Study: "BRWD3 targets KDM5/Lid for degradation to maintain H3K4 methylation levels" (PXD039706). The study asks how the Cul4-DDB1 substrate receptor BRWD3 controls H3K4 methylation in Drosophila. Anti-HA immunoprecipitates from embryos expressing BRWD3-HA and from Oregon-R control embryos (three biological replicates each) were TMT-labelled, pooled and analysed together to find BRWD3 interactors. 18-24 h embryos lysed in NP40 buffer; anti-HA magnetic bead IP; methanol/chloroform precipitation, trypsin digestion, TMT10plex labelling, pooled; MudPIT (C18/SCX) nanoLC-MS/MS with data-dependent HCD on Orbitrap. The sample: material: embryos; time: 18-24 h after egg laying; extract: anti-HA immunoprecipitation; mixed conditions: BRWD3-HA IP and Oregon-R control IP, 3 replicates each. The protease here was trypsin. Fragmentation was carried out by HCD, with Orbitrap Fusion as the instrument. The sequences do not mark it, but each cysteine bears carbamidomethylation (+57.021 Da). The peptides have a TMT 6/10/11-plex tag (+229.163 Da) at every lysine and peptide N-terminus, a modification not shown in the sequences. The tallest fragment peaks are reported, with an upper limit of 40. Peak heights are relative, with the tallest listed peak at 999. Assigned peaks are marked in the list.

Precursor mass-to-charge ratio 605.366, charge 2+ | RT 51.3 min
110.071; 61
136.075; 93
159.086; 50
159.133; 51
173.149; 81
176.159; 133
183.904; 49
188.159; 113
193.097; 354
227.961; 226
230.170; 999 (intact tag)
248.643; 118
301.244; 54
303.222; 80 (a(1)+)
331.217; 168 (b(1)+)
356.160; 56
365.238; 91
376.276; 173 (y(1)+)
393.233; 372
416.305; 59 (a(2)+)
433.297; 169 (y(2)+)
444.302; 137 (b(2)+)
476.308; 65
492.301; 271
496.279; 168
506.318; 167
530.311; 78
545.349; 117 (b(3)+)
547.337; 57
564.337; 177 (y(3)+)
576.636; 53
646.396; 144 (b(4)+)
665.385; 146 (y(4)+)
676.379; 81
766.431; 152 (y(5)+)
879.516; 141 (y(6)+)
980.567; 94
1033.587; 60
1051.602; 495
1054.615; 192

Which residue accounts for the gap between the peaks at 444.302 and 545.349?
The gap amounts to 101.047; the matching residue is threonine (T) at residue mass 101.048.

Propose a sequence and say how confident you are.
TLTTMGK 0.99

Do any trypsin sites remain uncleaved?
None present.

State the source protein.
Doublesex cognate 73A (dsx-c73A, Q9VV62), residues 288 to 294.